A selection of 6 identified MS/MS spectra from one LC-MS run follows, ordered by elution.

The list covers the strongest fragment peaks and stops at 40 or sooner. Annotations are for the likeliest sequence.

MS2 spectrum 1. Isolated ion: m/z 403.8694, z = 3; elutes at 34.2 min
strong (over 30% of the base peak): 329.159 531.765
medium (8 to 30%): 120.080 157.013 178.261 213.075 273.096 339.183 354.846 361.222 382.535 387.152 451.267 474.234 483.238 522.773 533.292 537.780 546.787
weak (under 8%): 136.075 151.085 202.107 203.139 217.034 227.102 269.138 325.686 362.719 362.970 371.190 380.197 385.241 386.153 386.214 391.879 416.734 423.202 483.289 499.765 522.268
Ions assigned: 120.080 is imm F, 325.686 is y5++, 354.846 is y9+++, 382.535 is precursor-CH4SO+++, 423.202 is y3, 474.234 is y8-H2O++, 483.238 is y8++, 499.765 is y9-CH4SO++, 522.268 is y4, 522.773 is b9++, 531.765 is y9++
Best match: FPEADKVRTM(+15.99) (firm, 99%)
Calculated mass: 1208.5860 Da | Intensity explained: 42% | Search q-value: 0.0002

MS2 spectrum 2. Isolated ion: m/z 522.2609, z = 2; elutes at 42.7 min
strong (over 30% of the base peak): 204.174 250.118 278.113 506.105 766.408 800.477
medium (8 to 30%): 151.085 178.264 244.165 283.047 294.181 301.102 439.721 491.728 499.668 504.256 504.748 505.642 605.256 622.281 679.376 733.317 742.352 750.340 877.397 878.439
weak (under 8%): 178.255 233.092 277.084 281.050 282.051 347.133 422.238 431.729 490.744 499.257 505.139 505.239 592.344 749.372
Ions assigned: 250.118 is a2, 278.113 is b2, 294.181 is y2, 347.133 is b3-H2O, 422.238 is y3, 439.721 is b8++, 592.344 is y5, 605.256 is b6-NH3, 622.281 is b6, 679.376 is y6, 733.317 is b7-NH3, 750.340 is b7, 766.408 is y7, 878.439 is b8
Best match: NYSSAVQKF (firm, 99%)
Calculated mass: 1042.5084 Da | Intensity explained: 49% | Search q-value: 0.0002 | Protein: Oligophrenin-1 (OPHN1, O60890) | Organism: Homo sapiens

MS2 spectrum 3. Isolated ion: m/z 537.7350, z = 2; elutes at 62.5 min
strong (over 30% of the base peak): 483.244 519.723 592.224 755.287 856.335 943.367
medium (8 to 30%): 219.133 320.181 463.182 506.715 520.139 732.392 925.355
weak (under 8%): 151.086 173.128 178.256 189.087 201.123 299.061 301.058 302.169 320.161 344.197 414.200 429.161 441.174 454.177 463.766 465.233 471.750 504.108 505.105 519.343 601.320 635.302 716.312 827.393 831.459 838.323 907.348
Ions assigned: 189.087 is internal TS, 201.123 is y2-H2O, 219.133 is y2, 302.169 is y3-H2O, 320.181 is y3, 429.161 is b4, 465.233 is y4-H2O, 483.244 is y4, 592.224 is b5, 755.287 is b6, 838.323 is b7-H2O, 856.335 is b7, 925.355 is b8-H2O, 943.367 is b8
Best match: SPEDYYTSL (firm, 99%)
Calculated mass: 1073.4553 Da | Intensity explained: 58% | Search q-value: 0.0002 | Protein: Endothelial PAS domain-containing protein 1 (EPAS1, Q99814) | Organism: Homo sapiens

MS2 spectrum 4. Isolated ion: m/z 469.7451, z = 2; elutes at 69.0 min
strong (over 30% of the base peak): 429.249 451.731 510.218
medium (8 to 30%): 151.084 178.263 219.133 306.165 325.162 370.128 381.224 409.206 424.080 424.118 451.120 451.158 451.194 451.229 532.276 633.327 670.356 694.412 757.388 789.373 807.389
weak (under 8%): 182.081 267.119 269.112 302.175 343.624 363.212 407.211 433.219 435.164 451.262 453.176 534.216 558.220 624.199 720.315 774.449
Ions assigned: 219.133 is y2, 306.165 is y3, 407.211 is y4, 532.276 is b5, 633.327 is b6, 789.373 is b8-H2O, 807.389 is b8
Best match: FPSSLTSSL (good, 85%); or TVPSFTSSI (speculative, 5%)
Different peptides fit this precursor.
Calculated mass: 937.4757 Da | Intensity explained: 13% | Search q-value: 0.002 | Protein: Tectonic-1 (TCTN1, Q2MV58) | Organism: Homo sapiens
Another precursor seems to contribute: FPALPGSSY, charge 2, m/z 469.73; its peaks: 182.081 is y1, 269.112 is y2, 429.249 is b4, 510.218 is y5, 670.356 is b7, 757.388 is b8

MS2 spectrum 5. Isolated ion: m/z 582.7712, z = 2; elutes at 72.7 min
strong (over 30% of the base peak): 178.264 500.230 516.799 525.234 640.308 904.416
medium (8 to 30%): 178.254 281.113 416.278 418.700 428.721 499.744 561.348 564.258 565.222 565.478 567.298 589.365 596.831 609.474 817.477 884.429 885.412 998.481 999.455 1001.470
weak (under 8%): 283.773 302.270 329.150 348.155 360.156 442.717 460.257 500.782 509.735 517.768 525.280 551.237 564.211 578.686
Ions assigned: 281.113 is y2, 360.156 is internal PFD, 442.717 is b7++, 500.230 is b8++, 525.234 is y4, 640.308 is b5, 884.429 is b7, 904.416 is y7, 999.455 is b8, 1001.470 is y8
Best match: YPLEHPFDF (firm, 99%)
Calculated mass: 1163.5288 Da | Intensity explained: 45% | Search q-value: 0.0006 | Protein: Sphingosine-1-phosphate lyase 1 (SGPL1, O95470) | Organism: Homo sapiens

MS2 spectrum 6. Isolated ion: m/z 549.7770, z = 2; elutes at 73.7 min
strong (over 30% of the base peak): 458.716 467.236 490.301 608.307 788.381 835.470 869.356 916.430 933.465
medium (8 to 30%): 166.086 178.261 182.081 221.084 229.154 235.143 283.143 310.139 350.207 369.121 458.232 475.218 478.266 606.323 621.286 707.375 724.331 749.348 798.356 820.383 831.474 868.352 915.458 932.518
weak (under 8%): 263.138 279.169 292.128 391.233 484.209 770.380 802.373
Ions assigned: 166.086 is y1, 279.169 is y2, 350.207 is y3, 475.218 is b4-H2O, 478.266 is y4, 606.323 is y5, 621.286 is b5, 749.348 is b6, 802.373 is b7-H2O, 820.383 is b7, 915.458 is b8-H2O, 933.465 is b8
Best match: EYTVQQALF (firm, 99%)
Calculated mass: 1097.5393 Da | Intensity explained: 28% | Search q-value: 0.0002 | Protein: A-kinase anchor protein 11 (AKAP11, Q9UKA4) | Organism: Homo sapiens
Another precursor seems to contribute: VYKVPPFTF, charge 2, m/z 549.31; its peaks: 263.138 is b2, 391.233 is b3, 490.301 is b4, 608.307 is y5, 707.375 is y6, 831.474 is b7, 835.470 is y7, 932.518 is b8

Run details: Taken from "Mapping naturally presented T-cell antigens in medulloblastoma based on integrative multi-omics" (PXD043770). The sample material stems from Homo sapiens. Note that the peptides were measured with no protease digestion. Spectra from Orbitrap Fusion Lumos, fragmentation method CID.